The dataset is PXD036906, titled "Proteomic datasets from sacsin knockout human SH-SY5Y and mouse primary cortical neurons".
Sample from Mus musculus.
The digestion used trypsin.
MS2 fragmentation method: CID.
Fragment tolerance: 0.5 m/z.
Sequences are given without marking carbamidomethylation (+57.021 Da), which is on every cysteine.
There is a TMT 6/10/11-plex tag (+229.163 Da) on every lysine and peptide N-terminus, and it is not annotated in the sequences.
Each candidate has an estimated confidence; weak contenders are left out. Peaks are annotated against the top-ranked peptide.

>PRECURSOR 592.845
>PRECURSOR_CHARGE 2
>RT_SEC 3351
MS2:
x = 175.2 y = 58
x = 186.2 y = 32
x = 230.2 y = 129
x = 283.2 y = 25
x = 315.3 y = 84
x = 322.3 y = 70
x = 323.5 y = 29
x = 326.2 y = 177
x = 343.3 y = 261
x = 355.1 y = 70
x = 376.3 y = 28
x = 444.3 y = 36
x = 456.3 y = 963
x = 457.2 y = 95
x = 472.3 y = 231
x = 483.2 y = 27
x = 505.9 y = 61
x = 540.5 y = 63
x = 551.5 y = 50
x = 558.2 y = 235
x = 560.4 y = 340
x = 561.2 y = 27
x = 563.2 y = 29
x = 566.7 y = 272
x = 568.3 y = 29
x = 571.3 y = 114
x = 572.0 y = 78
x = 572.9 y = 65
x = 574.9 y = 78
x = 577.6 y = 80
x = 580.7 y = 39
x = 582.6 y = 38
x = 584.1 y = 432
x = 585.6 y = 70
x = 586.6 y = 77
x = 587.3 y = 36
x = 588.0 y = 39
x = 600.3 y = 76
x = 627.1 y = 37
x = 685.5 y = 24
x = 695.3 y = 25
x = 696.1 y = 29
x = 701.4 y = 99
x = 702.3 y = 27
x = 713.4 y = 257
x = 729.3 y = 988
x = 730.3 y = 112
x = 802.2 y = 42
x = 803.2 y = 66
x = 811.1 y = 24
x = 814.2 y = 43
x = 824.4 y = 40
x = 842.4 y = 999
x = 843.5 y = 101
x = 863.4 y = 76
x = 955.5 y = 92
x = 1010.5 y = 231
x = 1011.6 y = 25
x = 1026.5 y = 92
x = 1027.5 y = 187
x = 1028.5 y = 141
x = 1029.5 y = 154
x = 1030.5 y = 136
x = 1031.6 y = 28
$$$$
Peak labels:
  175.2 y1 +R
  456.3 y4 +LPA
  713.4 y6 +QE
  842.4 y7 +E
  472.3 b2 +IE
  600.3 b3 +Q
  729.3 b4 +E
  1010.5 b7 +LPA
  326.2 y3-NH3
  568.3 y5-NH3
  695.3 y6-H2O
  315.3 a1
  444.3 a2
  701.4 a4
  343.3 y3 or b1
  584.1 precursor-H2O++
  457.2 y4 isotope
  730.3 b4 isotope
  843.5 y7 isotope
  1011.6 b7 isotope
Best candidate: IEQELPAR - 99%
PTMs: only the fixed ones
Chemical formula: C49[13C]4H90N13[15N]O16
Theoretical neutral mass: 1183.6764 Da
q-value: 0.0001
From protein: Neuronal pentraxin receptor (Nptxr, Q99J85)
Protein positions: 202-209
Measured neutral mass: 1183.675 Da